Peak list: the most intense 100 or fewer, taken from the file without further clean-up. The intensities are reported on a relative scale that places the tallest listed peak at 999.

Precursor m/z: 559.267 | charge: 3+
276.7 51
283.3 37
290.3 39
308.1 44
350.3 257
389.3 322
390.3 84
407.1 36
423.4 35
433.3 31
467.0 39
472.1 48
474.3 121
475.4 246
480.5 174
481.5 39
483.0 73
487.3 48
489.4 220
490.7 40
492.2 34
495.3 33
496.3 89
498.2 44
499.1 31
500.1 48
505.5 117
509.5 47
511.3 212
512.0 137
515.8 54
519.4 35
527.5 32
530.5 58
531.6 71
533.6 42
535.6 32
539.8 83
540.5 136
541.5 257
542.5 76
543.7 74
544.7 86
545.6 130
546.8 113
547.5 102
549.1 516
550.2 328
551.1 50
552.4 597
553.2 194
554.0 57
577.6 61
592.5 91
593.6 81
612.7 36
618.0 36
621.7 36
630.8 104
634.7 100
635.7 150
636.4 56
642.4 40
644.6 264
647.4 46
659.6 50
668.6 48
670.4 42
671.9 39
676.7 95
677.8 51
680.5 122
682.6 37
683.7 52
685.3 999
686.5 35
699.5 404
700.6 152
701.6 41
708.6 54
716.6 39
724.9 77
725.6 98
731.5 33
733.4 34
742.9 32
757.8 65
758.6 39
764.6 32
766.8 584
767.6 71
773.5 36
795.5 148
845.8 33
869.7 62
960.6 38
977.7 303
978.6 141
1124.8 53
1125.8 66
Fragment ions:
* 308.1 = b3
* 350.3 = y5^2
* 389.3 = y3
* 390.3 = y3 iso1
* 480.5 = b9-H2O^2
* 489.4 = b9^2
* 552.4 = y4
* 634.7 = y10^2
* 635.7 = b11-H2O^2
* 642.4 = b6-H2O
* 644.6 = b11^2
* 685.3 = y11^2
* 699.5 = y5
* 700.6 = y5 iso1
* 766.8 = y12^2
* 869.7 = y7
* 977.7 = b9
* 978.6 = b9 iso1
* 1124.8 = b10
Leading candidate: SGYTNHFGLFYVDR (confidence 99%)
Mods: none; Molecular formula: C78H106N20O22; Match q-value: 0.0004; From protein: beta-glucosidase (SELMODRAFT_151109, D8RYS2); Taxon: Selaginella moellendorffii; Order not shown by the fragments: S1-G2, N5-F7, G8-L9, V12-R14

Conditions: The origin of the sample is Selaginella moellendorffii. Proteins were proteolysed with trypsin. The peptides were measured on Orbitrap Fusion Lumos. Low-resolution MS/MS; allow 0.5 m/z on fragment masses.